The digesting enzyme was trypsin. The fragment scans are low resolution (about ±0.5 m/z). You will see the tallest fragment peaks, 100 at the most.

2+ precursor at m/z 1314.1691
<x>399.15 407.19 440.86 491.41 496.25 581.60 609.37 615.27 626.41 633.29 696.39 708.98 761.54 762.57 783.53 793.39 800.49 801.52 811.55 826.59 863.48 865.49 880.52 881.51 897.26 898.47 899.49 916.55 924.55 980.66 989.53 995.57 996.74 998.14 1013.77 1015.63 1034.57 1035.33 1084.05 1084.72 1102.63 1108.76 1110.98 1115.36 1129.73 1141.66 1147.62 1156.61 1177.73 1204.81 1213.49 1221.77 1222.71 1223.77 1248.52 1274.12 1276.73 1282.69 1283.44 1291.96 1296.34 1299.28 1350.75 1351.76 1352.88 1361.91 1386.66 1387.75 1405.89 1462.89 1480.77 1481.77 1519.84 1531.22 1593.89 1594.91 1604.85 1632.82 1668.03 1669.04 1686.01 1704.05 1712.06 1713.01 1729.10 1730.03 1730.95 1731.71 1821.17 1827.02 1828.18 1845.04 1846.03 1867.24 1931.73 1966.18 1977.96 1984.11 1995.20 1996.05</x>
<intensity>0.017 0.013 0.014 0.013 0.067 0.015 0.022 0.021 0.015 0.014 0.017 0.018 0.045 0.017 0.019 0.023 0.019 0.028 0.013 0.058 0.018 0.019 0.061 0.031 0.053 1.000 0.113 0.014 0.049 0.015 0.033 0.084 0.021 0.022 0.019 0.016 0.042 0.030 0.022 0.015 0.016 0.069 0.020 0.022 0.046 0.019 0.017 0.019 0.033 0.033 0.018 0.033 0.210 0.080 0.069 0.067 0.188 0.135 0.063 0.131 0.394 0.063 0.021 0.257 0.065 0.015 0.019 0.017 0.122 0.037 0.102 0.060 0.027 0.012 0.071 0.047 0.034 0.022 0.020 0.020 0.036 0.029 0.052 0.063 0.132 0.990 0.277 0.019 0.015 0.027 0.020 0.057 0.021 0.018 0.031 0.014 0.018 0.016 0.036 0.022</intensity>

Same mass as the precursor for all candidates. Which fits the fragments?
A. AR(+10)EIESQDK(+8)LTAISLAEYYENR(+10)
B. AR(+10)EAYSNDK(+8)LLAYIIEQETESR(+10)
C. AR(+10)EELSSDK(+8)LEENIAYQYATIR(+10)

It's C: AR(+10)EELSSDK(+8)LEENIAYQYATIR(+10). Matched b and y ions stand at 4 for A, 3 for B and 31 for C.

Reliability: confident
Interpreted peaks: 898.47 b8, 1730.03 y14, 1730.95 y14 isotope, 1351.76 y11, 1222.71 y10, 1276.73 b11, 1405.89 b12, 899.49 b8 isotope, 1480.77 y12, 995.57 y8, 1223.77 y10 isotope, 1593.89 y13, 1108.76 y9, 496.25 b4, 1352.88 y11 isotope, 1713.01 y14-17, 880.52 b8-18, 1481.77 y12 isotope, 1845.04 y15, 1712.06 y14-18, 924.55 y7, 1594.91 y13 isotope, 1129.73 b10-18, 761.54 y6, 1034.57 b9, 1462.89 y12-18, 1686.01 b15-18, 1604.85 a14, 1704.05 b15, 1519.84 b13, 1827.02 y15-18, 1632.82 b14, 609.37 b5, 1846.03 y15 isotope, 996.74 y8 isotope, 1828.18 y15-18 isotope, 762.57 y6 isotope